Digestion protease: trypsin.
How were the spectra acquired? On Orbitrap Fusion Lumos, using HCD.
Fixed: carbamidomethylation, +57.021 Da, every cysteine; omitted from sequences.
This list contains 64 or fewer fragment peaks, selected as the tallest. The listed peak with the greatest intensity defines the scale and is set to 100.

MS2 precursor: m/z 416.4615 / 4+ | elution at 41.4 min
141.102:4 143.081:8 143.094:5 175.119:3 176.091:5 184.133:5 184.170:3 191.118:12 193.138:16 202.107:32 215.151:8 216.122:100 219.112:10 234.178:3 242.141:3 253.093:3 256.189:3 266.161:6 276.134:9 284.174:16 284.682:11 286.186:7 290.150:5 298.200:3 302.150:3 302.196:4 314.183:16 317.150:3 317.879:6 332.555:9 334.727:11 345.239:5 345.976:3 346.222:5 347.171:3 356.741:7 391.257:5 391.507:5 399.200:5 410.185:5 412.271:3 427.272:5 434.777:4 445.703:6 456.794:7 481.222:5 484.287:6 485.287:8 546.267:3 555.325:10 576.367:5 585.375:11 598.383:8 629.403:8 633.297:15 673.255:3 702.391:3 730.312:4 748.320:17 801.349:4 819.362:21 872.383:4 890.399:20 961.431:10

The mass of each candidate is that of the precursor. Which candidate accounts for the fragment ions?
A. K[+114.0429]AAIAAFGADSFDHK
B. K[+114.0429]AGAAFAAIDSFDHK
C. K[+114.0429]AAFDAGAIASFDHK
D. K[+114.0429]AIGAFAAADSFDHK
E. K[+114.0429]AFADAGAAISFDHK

The answer is D, K[+114.0429]AIGAFAAADSFDHK. The counts of b and y ions that match are 9 for A, 7 for B, 6 for C, 16 for D and 6 for E.

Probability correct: 99%
Matched peaks:
215.151 a1+
266.161 y2-H2O+
276.134 int. GAF
284.174 y2+
286.186 a2+
290.150 int. AFA
314.183 b2+
317.150 y5++
347.171 int. GAFA
399.200 y3+
410.185 y7++
445.703 y8++
481.222 y9++
484.287 b4+
546.267 y4+
555.325 b5+
633.297 y5+
702.391 b6+
730.312 y6-H2O+
748.320 y6+
801.349 y7-H2O+
819.362 y7+
872.383 y8-H2O+
890.399 y8+
961.431 y9+